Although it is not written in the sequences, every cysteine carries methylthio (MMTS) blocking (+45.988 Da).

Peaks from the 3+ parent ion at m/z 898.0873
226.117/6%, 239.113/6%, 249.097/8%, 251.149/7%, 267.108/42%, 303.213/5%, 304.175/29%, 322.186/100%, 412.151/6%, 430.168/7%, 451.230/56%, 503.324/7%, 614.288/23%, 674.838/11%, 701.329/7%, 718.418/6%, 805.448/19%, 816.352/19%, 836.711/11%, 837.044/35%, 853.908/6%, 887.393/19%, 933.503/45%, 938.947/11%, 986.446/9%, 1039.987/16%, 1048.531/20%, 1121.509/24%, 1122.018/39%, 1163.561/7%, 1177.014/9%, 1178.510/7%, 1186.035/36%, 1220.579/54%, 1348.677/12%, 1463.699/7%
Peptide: ALHEYSDAVNEDKGDDQSNTSLKR (confident, 99%)
Mods: none | Molecular formula: C110H174N34O45 | Error: +1.1 ppm | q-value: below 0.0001 | Protein match: SRP-independent targeting protein 1 (SND1, Q04007) | Measured neutral mass: 2691.240 Da | Order not shown by the fragments: A1-L2, N10-E11, N19-T20, S21-L22, K23-R24
Peaks accounted for:
303.21 → y2
503.32 → y4
718.42 → y6
805.45 → y7
933.50 → y8
1048.53 → y9
1163.56 → y10
1220.58 → y11
1348.68 → y12
674.84 → y12^2+
1463.70 → y13
853.91 → y15^2+
938.95 → y17^2+
1039.99 → y19^2+
1121.51 → y20^2+
1186.04 → y21^2+
836.71 → y22^3+
322.19 → b3
451.23 → b4
226.12 → b4^2+
614.29 → b5
701.33 → b6
816.35 → b7
887.39 → b8
986.45 → b9
1177.01 → y21-H2O^2+
304.18 → b3-H2O
239.11 → internal HE-CO
249.10 → internal HE-H2O
251.15 → internal LH
267.11 → internal HE
430.17 → internal HEY
1122.02 → y20^2+ M+1

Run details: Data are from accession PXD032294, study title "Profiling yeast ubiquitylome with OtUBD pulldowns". Sample from Saccharomyces cerevisiae. Sample details: material: whole cell lysate, affinity pulldown eluate; medium: YPD; time: mid-exponential phase. For digestion, trypsin was used. MS/MS acquired on Q Exactive.